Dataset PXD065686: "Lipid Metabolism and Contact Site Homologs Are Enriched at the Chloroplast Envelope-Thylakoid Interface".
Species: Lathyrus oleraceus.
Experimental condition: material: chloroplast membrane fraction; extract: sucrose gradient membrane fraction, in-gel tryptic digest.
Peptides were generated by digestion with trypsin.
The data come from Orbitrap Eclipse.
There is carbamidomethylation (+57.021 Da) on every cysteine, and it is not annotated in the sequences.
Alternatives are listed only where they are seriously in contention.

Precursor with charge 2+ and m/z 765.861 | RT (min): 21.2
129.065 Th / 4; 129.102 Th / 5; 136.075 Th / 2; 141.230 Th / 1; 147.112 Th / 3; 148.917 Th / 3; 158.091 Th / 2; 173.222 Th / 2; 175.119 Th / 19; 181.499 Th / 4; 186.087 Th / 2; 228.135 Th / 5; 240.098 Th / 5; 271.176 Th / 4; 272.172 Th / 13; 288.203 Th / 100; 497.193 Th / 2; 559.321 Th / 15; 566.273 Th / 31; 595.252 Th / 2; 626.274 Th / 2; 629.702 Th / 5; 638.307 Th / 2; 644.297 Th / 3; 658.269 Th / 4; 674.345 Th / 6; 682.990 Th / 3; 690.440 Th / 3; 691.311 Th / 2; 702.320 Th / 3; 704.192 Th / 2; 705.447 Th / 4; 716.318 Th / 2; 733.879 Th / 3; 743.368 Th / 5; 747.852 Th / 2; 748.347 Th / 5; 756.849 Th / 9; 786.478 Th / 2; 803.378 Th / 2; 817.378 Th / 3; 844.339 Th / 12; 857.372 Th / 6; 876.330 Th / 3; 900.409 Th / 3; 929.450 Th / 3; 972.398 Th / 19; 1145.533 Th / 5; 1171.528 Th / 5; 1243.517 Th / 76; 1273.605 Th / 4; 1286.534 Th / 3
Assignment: VQGDGERDDGVDLR (0.99)
Calculated monoisotopic mass: 1529.7070 Da | Share of listed intensity explained: 67% | Backbone bonds with an ion: 7 of 13 | Organism: Pisum sativum | Residues the ladder does not order: G3-D4, G5-D8, G10-D12
Fragment annotation: y1 (175.119), y2 (288.203), y5 (559.321), y6 (674.345), y10++ (566.273), y13++ (716.318), b2 (228.135), b8 (857.372), b9 (972.398), b12 (1243.517), y1-NH3 (158.091), y2-NH3 (271.176), precursor-H2O++ (756.849), QG internal (186.087)